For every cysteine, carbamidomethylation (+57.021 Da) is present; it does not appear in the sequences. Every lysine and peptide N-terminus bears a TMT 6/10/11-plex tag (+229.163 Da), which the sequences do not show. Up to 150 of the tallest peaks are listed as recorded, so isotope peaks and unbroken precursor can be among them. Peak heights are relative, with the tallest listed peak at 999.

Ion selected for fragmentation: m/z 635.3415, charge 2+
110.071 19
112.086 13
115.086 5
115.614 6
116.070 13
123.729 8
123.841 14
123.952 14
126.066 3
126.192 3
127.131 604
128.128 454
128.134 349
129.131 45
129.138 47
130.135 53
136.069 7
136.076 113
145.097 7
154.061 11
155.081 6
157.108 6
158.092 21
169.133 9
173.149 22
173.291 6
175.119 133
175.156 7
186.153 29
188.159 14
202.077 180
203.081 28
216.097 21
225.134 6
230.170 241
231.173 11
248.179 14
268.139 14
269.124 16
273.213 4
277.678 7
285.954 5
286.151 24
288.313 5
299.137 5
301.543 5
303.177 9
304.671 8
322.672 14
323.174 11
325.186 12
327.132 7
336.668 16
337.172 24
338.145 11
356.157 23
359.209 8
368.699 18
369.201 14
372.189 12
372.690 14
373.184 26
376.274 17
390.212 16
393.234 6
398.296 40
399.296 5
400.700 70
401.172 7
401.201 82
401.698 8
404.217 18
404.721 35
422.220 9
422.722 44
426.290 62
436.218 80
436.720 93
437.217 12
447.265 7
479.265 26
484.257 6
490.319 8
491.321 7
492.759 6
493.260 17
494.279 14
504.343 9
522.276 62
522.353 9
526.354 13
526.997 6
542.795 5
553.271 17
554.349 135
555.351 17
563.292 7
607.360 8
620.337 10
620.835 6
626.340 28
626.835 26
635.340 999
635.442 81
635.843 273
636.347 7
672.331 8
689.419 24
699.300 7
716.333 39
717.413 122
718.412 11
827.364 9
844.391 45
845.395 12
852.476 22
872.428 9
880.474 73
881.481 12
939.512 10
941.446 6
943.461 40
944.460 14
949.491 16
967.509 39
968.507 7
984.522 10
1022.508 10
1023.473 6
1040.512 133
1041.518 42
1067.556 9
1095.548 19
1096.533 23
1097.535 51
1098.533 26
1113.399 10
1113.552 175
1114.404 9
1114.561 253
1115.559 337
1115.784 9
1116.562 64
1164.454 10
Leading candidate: PVQYYSQR, probability 0.99
Chemical formula: C55[13C]4H89N14[15N]O16; Precursor error: -2.5 ppm; Cleavages seen: 7 of 7; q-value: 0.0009; Observed mass: 1268.668 Da; Residues the ladder does not order: none
Annotated peaks:
m/z 175.119: y1
m/z 303.177: y2
m/z 390.212: y3
m/z 553.271: y4
m/z 716.333: y5
m/z 844.391: y6
m/z 943.461: y7
m/z 426.290: b2
m/z 554.349: b3
m/z 717.413: b4
m/z 880.474: b5
m/z 967.509: b6
m/z 157.108: y1-H2O
m/z 158.092: y1-NH3
m/z 286.151: y2-NH3
m/z 373.184: y3-NH3
m/z 827.364: y6-NH3
m/z 949.491: b6-H2O
m/z 398.296: a2
m/z 526.354: a3
m/z 689.419: a4
m/z 852.476: a5
m/z 939.512: a6
m/z 626.340: p-H2O++
m/z 635.340: p++
m/z 112.086: imm. R-NH3
m/z 136.076: imm. Y
m/z 230.170: tag ion
m/z 127.131: reporter
m/z 128.128: reporter
m/z 128.134: reporter
m/z 129.131: reporter
m/z 129.138: reporter
m/z 130.135: reporter
m/z 231.173: tag ion M+1
m/z 399.296: a2 M+1
m/z 555.351: b3 M+1
m/z 635.843: p++ M+1
m/z 636.347: p++ M+2
m/z 718.412: b4 M+1
m/z 845.395: y6 M+1
m/z 881.481: b5 M+1
m/z 944.460: y7 M+1
m/z 968.507: b6 M+1

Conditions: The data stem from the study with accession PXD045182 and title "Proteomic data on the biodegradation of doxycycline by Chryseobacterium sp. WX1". Sample source (organism): Chryseobacterium sp. P567. The sample: strain: WX1; material: cells; time: 24 h; medium: doxycycline degradation medium. Digested with trypsin. Instrument = Orbitrap Exploris 480; fragmentation = HCD.